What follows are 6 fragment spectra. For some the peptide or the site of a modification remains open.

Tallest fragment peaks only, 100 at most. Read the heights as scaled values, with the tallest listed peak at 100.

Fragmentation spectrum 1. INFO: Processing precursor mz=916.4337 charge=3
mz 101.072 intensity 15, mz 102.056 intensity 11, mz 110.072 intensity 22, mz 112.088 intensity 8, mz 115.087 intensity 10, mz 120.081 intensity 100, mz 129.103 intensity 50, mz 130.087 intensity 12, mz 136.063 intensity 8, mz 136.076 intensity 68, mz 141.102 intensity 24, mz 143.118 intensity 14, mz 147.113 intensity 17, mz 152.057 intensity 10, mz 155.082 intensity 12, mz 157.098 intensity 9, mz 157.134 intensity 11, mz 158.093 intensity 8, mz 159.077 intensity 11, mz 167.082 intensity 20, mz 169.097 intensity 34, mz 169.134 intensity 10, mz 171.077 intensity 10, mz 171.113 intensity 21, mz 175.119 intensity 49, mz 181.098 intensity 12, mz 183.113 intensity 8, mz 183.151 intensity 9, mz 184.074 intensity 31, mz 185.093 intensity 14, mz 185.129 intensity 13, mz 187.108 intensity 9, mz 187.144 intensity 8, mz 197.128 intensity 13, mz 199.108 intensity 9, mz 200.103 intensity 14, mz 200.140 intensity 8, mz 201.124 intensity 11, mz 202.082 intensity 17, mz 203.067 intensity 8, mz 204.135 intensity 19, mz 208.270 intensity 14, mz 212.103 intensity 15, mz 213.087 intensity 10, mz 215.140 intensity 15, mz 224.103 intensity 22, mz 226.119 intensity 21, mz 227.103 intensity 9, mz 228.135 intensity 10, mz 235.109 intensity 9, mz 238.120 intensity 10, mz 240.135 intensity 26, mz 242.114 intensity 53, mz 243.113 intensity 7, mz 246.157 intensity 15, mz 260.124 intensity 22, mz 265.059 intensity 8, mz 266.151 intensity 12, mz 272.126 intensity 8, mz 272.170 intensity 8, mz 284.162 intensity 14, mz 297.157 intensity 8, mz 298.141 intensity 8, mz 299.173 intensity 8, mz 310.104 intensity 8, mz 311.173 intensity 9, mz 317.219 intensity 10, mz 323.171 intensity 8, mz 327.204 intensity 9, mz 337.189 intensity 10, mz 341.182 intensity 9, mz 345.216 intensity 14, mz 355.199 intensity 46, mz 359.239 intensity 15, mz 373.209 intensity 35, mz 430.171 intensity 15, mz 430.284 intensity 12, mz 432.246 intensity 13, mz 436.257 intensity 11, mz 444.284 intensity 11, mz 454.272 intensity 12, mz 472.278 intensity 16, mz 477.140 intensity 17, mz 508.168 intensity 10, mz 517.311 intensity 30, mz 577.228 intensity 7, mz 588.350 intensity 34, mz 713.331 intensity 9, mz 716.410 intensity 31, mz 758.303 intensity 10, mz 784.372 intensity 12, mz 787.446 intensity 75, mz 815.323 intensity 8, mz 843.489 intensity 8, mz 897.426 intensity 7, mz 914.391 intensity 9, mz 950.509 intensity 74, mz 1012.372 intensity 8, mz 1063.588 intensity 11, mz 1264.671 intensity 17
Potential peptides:
#1 ASTLVPS(+79.97)PDSEYGVSNLYAQASALAR, moderate, 65%
#2 ASTLVPSPDS(+79.97)EYGVSNLYAQASALAR, very low, 20%
#3 ASTLVPSPDSEY(+79.97)GVSNLYAQASALAR, very low, 10%
The doubt is over which residue is modified.
Protein: Smr domain-containing protein (NCU04091, Q7RWL8)
Protein positions: 270-295
Fragment matches for the first candidate: 175.119 is y1 | 246.157 is y2 | 359.239 is y3 | 430.284 is y4 | 517.311 is y5 | 588.350 is y6 | 716.410 is y7 | 787.446 is y8 | 950.509 is y9 | 1063.588 is y10 | 1264.671 is y12 | 159.077 is b2 | 260.124 is b3 | 373.209 is b4 | 472.278 is b5 | 158.093 is y1-NH3 | 242.114 is b3-H2O | 355.199 is b4-H2O | 454.272 is b5-H2O | 345.216 is a4 | 444.284 is a5 | 477.140 is PS(+79.97)PD internal | 101.072 is Q immonium | 102.056 is E immonium | 112.088 is R-NH3 immonium | 136.076 is Y immonium

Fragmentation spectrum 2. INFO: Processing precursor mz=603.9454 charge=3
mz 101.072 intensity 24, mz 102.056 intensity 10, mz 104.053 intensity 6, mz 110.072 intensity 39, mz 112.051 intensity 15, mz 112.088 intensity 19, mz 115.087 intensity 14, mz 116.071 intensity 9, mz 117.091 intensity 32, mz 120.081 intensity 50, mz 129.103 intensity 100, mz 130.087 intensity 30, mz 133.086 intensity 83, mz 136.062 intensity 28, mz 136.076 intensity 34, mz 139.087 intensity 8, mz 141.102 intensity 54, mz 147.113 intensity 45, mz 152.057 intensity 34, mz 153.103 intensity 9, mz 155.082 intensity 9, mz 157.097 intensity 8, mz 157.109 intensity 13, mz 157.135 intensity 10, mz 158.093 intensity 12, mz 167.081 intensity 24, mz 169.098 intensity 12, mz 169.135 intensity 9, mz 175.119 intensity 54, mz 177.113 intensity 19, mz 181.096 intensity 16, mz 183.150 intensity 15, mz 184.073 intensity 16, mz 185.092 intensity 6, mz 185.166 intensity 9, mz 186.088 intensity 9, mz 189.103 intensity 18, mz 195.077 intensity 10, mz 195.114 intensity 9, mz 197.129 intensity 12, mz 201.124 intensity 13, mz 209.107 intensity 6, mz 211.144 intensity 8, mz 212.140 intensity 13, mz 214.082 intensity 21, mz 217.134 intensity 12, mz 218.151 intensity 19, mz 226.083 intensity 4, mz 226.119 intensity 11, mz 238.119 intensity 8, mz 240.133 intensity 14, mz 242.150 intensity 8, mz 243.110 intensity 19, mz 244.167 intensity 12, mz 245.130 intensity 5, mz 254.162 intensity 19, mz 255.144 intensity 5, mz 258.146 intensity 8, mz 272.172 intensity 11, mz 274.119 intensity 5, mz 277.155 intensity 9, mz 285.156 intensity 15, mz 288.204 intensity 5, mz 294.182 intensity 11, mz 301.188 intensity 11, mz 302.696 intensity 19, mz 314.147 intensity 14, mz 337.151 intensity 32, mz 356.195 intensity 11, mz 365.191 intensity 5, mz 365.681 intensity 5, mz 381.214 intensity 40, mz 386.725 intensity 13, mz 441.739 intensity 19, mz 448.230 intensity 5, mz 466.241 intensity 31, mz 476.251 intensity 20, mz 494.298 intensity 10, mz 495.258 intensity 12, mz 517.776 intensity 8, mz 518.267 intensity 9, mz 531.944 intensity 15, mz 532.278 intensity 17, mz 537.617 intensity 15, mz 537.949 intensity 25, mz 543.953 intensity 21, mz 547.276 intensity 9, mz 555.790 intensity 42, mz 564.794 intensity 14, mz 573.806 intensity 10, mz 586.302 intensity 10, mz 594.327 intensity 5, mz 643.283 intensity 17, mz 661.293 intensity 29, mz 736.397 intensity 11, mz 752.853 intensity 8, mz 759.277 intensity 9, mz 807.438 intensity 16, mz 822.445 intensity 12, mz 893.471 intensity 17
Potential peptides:
#1 SFGKGDS(+79.97)PFANQIYAK, low, 60%
#2 S(+79.97)FGKGDSPFANQIYAK, very low, 30%
The doubt is over which residue is modified.
Protein: Arrestin domain-containing protein (NCU05721, Q7SB91)
Protein positions: 207-222
Fragment matches for the first candidate: 147.113 is y1 | 218.151 is y2 | 381.214 is y3 | 494.298 is y4 | 736.397 is y6 | 807.438 is y7 | 759.277 is b7 | 129.103 is y1-H2O | 130.087 is y1-NH3 | 201.124 is y2-NH3 | 274.119 is b3-H2O | 661.293 is b7-H3PO4 | 101.072 is Q immonium | 120.081 is F immonium | 136.076 is Y immonium

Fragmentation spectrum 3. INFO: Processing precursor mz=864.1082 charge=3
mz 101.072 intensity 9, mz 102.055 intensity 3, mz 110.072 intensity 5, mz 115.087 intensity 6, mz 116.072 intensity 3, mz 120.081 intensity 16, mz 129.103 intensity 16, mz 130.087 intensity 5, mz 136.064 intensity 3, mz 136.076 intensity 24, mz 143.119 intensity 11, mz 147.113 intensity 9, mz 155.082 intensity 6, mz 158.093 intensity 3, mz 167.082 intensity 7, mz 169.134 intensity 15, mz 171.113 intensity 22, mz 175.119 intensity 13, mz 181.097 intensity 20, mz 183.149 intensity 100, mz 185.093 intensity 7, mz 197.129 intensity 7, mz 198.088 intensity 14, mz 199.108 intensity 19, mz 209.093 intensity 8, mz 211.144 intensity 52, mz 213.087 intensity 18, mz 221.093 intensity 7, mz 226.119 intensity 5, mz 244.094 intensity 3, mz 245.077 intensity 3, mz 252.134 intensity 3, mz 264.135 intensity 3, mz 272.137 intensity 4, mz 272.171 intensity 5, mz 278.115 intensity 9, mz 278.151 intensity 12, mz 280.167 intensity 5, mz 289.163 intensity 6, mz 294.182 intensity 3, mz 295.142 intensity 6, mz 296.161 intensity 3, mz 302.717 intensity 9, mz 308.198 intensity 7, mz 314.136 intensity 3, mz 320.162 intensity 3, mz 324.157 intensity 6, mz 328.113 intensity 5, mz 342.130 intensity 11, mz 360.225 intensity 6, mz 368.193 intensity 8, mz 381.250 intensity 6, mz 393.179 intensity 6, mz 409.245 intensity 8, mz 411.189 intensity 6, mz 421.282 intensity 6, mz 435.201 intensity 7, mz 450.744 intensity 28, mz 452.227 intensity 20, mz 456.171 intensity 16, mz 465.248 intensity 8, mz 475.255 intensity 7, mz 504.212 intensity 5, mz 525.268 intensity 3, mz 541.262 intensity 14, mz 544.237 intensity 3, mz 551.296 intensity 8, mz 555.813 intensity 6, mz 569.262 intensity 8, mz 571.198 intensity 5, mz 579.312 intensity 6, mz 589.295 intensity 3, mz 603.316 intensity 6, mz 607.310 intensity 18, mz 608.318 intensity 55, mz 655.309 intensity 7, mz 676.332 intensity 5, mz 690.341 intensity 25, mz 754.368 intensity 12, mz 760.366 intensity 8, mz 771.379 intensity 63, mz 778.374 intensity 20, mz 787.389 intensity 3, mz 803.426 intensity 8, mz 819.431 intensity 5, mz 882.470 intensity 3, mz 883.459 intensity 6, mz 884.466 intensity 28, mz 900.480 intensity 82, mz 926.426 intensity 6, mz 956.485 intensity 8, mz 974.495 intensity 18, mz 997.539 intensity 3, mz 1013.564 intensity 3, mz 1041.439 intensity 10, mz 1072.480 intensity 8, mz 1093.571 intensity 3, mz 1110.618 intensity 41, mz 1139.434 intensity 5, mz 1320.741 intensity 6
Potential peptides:
#1 GLQS(+79.97)PPESPVPTPLPLPLSQDNVK, moderate, 70%
#2 GLQSPPES(+79.97)PVPTPLPLPLSQDNVK, very low, 25%
The doubt is over which residue is modified.
Protein: Uncharacterized protein (NCU09017, Q7S0R6)
Protein positions: 172-195
Fragment matches for the first candidate: 147.113 is y1 | 360.225 is y3 | 475.255 is y4 | 603.316 is y5 | 690.341 is y6 | 803.426 is y7 | 900.480 is y8 | 450.744 is y8²⁺ | 1013.564 is y9 | 1110.618 is y10 | 555.813 is y10²⁺ | 171.113 is b2 | 1072.480 is b10 | 129.103 is y1-H2O | 130.087 is y1-NH3 | 882.470 is y8-H2O | 883.459 is y8-NH3 | 368.193 is b4-H3PO4 | 465.248 is b5-H3PO4 | 778.374 is b8-H3PO4 | 974.495 is b10-H3PO4 | 143.119 is a2 | 278.151 is PTP-H2O internal | 294.182 is PVP internal | 296.161 is PTP internal | 308.198 is PLP internal | 314.136 is PES internal | 324.157 is PPE internal | 409.245 is PTPL internal | 411.189 is PPES internal | 421.282 is PLPL internal | 541.262 is PLSQD internal | 607.310 is PPESPV internal | 655.309 is PLSQDN internal | 101.072 is Q immonium | 102.055 is E immonium

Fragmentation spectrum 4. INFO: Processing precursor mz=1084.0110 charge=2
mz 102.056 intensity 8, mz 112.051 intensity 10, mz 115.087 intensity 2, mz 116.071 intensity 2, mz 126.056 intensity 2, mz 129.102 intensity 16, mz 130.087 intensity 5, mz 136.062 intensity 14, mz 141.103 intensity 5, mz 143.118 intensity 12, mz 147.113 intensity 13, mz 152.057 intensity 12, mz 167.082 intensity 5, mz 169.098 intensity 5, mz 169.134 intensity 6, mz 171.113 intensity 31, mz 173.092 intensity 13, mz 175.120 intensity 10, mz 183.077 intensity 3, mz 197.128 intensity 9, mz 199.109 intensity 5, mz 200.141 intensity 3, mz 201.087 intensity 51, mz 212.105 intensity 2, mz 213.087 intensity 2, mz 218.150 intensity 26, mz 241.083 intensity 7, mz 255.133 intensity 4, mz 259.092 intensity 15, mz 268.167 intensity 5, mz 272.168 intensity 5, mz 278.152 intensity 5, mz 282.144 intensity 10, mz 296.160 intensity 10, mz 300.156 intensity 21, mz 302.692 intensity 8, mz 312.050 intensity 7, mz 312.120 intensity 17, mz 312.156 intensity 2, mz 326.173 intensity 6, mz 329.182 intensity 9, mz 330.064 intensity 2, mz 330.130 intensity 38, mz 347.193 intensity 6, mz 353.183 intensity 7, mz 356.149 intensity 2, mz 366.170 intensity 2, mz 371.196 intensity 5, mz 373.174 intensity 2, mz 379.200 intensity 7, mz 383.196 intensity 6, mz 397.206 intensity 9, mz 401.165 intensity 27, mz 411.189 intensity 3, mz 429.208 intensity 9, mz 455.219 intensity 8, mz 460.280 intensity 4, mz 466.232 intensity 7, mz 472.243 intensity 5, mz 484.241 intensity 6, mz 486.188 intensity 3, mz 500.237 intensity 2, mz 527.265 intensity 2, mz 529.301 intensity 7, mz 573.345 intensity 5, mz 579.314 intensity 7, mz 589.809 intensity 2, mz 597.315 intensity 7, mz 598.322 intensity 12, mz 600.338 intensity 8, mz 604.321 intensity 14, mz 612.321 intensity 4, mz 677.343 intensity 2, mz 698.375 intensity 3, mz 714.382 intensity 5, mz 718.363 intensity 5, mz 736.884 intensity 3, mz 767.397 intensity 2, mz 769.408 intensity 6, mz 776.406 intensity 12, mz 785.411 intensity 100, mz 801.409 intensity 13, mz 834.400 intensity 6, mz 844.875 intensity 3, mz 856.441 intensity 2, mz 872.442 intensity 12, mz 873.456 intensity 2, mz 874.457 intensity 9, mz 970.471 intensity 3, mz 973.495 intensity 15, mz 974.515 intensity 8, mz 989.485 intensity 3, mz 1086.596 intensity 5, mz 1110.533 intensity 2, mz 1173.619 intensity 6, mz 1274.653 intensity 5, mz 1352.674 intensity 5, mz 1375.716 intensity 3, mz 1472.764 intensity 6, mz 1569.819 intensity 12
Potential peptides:
#1 VAEEAPPTTSLTASNAS(+79.97)LEAK, very high, 99%
Modifications: phosphorylation on S17
Calculated mass: 2166.0093 Da
Protein: Glucan synthesis regulatory protein (cot-2, P38678)
Protein positions: 441-461
Fragment matches: 147.113 is y1 | 218.150 is y2 | 347.193 is y3 | 460.280 is y4 | 834.400 is y16²⁺ | 171.113 is b2 | 300.156 is b3 | 500.237 is b5 | 129.102 is y1-H2O | 130.087 is y1-NH3 | 200.141 is y2-H2O | 329.182 is y3-H2O | 529.301 is y5-H3PO4 | 600.338 is y6-H3PO4 | 714.382 is y7-H3PO4 | 801.409 is y8-H3PO4 | 872.442 is y9-H3PO4 | 973.495 is y10-H3PO4 | 1173.619 is y12-H3PO4 | 1274.653 is y13-H3PO4 | 1375.716 is y14-H3PO4 | 1472.764 is y15-H3PO4 | 736.884 is y15-H3PO4²⁺ | 1569.819 is y16-H3PO4 | 785.411 is y16-H3PO4²⁺ | 282.144 is b3-H2O | 411.189 is b4-H2O | 143.118 is a2 | 472.243 is a5 | 278.152 is PPT-H2O internal | 296.160 is PPT internal | 312.120 is AEE-H2O internal | 330.130 is AEE internal | 397.206 is PPTT internal | 401.165 is AEEA internal | 484.241 is PPTTS internal | 102.056 is E immonium

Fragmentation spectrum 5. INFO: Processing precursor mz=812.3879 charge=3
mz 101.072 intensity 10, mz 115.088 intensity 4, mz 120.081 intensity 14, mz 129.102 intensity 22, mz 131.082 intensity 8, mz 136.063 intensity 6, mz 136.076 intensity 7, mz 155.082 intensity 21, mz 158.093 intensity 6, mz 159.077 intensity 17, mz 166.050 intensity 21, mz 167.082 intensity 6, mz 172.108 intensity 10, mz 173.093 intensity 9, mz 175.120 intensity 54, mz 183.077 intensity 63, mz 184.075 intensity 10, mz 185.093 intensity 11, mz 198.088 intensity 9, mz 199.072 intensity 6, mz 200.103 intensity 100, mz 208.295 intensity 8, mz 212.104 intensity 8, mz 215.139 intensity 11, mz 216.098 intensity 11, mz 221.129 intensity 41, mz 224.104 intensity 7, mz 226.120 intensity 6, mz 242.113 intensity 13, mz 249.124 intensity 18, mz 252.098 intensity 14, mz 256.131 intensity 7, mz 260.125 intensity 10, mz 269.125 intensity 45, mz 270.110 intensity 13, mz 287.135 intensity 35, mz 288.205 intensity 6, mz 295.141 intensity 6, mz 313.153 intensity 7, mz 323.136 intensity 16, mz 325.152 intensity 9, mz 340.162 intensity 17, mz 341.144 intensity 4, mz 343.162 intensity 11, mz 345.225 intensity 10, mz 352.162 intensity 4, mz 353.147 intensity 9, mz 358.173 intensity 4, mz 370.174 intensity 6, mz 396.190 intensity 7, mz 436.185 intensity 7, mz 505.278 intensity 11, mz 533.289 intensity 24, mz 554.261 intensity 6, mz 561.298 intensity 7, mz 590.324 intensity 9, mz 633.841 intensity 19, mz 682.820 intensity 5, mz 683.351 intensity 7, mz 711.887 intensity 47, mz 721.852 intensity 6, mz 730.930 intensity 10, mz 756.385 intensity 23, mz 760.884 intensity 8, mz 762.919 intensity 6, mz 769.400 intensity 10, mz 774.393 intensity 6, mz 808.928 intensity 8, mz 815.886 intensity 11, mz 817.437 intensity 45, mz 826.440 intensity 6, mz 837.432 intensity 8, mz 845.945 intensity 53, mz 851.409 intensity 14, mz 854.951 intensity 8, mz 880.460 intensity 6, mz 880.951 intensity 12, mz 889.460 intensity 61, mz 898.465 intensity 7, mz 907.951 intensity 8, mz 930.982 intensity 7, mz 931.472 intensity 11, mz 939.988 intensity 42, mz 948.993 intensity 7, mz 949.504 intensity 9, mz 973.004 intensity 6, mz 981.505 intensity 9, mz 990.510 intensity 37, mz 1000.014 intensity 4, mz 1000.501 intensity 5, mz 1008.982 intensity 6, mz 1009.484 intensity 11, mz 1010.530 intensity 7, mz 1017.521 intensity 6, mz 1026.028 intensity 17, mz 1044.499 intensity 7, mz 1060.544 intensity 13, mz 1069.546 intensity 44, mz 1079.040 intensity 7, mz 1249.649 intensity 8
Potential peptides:
#1 AQSATTSGPNGVSGLPRPGS(+79.97)GMGLR, high, 95%
Modifications: phosphorylation on S20
Calculated mass: 2434.1424 Da
Protein: Myosin chain-like-1 protein (mcl-1, Q1K6U1)
Protein positions: 791-815
Fragment matches: 175.120 is y1 | 288.205 is y2 | 345.225 is y3 | 533.289 is y5 | 554.261 is y10²⁺ | 682.820 is y13²⁺ | 760.884 is y15²⁺ | 200.103 is b2 | 287.135 is b3 | 358.173 is b4 | 158.093 is y1-NH3 | 756.385 is y8-H3PO4 | 505.278 is y10-H3PO4²⁺ | 590.324 is y12-H3PO4²⁺ | 633.841 is y13-H3PO4²⁺ | 711.887 is y15-H3PO4²⁺ | 817.437 is y17-H3PO4²⁺ | 845.945 is y18-H3PO4²⁺ | 889.460 is y19-H3PO4²⁺ | 939.988 is y20-H3PO4²⁺ | 990.510 is y21-H3PO4²⁺ | 1026.028 is y22-H3PO4²⁺ | 1069.546 is y23-H3PO4²⁺ | 183.077 is b2-NH3 | 269.125 is b3-H2O | 270.110 is b3-NH3 | 340.162 is b4-H2O | 341.144 is b4-NH3 | 931.472 is b21-H3PO4²⁺ | 172.108 is a2 | 131.082 is SA-CO internal | 155.082 is GP internal | 159.077 is SA internal | 173.093 is AT internal | 198.088 is QS-H2O internal | 212.104 is PN internal | 216.098 is QS internal | 224.104 is SGP-H2O internal | 242.113 is SGP internal | 260.125 is SAT internal | 343.162 is TSGP internal | 101.072 is Q immonium

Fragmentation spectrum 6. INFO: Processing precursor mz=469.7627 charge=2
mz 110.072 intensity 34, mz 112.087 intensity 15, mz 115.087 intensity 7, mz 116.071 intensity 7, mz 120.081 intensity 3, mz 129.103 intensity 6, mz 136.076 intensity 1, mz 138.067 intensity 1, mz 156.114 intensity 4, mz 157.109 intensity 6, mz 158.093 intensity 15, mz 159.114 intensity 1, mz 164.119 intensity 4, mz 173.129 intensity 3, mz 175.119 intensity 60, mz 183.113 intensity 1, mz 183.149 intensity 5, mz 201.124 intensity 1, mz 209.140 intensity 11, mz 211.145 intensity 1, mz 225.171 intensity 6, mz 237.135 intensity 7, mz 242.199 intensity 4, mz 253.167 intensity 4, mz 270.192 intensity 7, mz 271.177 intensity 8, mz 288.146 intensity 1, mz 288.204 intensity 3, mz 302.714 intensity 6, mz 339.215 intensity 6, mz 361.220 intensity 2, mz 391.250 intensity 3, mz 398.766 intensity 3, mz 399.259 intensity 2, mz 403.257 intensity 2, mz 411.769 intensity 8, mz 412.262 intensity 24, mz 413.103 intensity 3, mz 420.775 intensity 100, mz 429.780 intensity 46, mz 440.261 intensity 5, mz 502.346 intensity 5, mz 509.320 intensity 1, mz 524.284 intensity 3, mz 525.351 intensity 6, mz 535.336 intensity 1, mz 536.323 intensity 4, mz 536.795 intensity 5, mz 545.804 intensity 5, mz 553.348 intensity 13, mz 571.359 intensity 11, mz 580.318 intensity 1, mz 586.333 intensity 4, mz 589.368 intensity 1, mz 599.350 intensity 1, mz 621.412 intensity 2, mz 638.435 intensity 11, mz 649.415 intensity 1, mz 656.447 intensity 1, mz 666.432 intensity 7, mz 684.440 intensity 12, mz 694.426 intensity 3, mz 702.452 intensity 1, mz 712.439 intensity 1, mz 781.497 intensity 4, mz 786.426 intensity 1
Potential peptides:
#1 RLS(+79.97)TLLR, moderate, 75%
#2 RLST(+79.97)LLR, very low, 20%
The doubt is over which residue is modified.
Protein: Bifunctional lycopene cyclase/phytoene synthase (al-2, P37295)
Protein positions: 591-597
Fragment matches for the first candidate: 175.119 is y1 | 288.204 is y2 | 270.192 is b2 | 157.109 is y1-H2O | 158.093 is y1-NH3 | 271.177 is y2-NH3 | 571.359 is y5-H3PO4 | 684.440 is y6-H3PO4 | 253.167 is b2-NH3 | 339.215 is b3-H3PO4 | 440.261 is b4-H3PO4 | 553.348 is b5-H3PO4 | 666.432 is b6-H3PO4 | 242.199 is a2 | 420.775 is precursor-H3PO4²⁺ | 112.087 is R-NH3 immonium

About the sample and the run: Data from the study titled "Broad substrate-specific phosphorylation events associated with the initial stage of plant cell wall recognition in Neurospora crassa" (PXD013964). The sample was prepared from Neurospora crassa. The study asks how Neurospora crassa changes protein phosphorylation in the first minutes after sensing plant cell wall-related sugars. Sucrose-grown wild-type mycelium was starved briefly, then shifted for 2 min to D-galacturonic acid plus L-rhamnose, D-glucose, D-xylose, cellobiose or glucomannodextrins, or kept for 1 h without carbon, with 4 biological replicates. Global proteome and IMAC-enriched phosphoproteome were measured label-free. Digested with trypsin. For these measurements the instrument was Q Exactive.